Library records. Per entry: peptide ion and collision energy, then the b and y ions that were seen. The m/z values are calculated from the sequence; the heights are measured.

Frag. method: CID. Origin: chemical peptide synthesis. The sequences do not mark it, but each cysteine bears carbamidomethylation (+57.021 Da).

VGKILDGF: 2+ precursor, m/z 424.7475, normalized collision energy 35
```text
749.419:999 (y7)
511.360:829 (b5)
683.409:579 (b7)
166.086:569 (y1)
626.387:460 (b6)
692.398:420 (y6)
338.135:410 (y3)
223.108:360 (y2)
564.303:260 (y5)
398.276:220 (b4)
285.192:120 (b3)
157.097:110 (b2)
451.219:100 (y4)
342.208:80 (b7(2+))
375.213:30 (y7(2+))
199.642:20 (b4(2+))
313.697:20 (b6(2+))
```

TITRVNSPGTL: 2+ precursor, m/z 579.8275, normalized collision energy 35
```text
571.356:999 (b5)
387.224:320 (y4)
514.280:310 (b10(2+))
772.431:180 (b7)
474.256:120 (y5)
685.399:90 (b6)
233.150:40 (y2)
215.139:30 (b2)
472.288:30 (b4)
472.762:30 (y9(2+))
687.367:30 (y7)
944.516:30 (y9)
```

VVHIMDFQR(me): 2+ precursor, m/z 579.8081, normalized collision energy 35
```text
480.740:999 (y7(2+))
710.329:340 (y5)
823.413:260 (y6)
336.203:190 (b3)
464.262:140 (y3)
449.287:130 (b4)
530.274:70 (y8(2+))
960.472:60 (y7)
695.354:50 (b6)
970.482:40 (b8)
189.135:30 (y1)
317.193:10 (y2)
355.668:10 (y5(2+))
```